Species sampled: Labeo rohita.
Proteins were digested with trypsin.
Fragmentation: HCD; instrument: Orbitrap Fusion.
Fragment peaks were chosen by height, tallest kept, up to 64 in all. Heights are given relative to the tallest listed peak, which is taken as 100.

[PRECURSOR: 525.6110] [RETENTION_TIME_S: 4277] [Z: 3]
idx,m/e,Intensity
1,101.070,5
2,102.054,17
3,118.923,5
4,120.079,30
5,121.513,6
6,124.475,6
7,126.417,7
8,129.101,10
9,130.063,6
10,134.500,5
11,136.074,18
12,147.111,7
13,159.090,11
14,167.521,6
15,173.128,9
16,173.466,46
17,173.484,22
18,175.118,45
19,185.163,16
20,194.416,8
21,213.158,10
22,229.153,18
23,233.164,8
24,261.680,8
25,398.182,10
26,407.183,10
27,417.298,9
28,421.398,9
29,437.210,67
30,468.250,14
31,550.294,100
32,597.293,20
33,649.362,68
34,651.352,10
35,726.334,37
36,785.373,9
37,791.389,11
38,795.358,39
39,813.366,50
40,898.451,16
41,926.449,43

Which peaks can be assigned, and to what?
y4 at 550.294; y5 at 649.362; y3 at 437.210; b7 at 813.366; y1 at 175.118; b8 at 926.449; b7-H2O at 795.358; b6 at 726.334; imm F at 120.079; b5 at 597.293; imm E at 102.054; internal LV-CO at 185.163; a8 at 898.451; b4 at 468.250; internal LV at 213.158; b7-H2O++ at 398.182; b7++ at 407.183; a7 at 785.373

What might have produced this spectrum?
1. DRPVEESLVLFDR, probability 99%

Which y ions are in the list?
y1, y3, y4 and y5.

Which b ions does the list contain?
b4, b5, b6, b7 and b8.